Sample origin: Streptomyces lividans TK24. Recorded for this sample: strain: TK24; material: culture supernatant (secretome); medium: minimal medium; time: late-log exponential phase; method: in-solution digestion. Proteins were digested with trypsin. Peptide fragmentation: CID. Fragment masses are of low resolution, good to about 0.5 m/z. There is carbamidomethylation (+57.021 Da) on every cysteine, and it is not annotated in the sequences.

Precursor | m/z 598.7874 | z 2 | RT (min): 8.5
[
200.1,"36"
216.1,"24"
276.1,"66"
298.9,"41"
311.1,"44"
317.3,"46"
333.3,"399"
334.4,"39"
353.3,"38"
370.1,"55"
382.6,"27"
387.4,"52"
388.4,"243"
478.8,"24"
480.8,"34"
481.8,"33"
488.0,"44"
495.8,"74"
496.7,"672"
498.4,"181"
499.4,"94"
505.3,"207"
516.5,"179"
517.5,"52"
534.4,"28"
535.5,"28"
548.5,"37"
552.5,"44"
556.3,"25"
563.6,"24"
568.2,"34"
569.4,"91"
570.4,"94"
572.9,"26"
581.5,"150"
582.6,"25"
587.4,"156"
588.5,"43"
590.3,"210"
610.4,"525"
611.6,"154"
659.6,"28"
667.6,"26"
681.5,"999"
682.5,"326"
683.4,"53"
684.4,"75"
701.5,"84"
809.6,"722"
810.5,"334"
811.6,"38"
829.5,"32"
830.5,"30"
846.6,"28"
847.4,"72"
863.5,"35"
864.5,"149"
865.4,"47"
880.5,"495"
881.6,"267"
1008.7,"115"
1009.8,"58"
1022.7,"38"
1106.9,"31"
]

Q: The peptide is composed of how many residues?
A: It contains 11 residues.

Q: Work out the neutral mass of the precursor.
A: M = (m/z − 1.00728) × 2 = 1195.560 Da.

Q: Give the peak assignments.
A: 317.3 (b3) | 333.3 (y3) | 388.4 (b4) | 498.4 (b5-H2O) | 516.5 (b5) | 517.5 (b5 isotope) | 548.5 (y10^2+) | 569.4 (b6-H2O) | 570.4 (b6-NH3) | 587.4 (b6) | 588.5 (b6 isotope) | 610.4 (y5) | 611.6 (y5 isotope) | 681.5 (y6) | 682.5 (y6 isotope) | 684.4 (b7-NH3) | 701.5 (b7) | 809.6 (y7) | 810.5 (y7 isotope) | 846.6 (b8-H2O) | 863.5 (y8-NH3) | 864.5 (b8) | 865.4 (b8 isotope) | 880.5 (y8) | 881.6 (y8 isotope) | 1008.7 (y9) | 1009.8 (y9 isotope) | 1022.7 (b10)

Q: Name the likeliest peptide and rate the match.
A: TSQAQANYGTR (99%)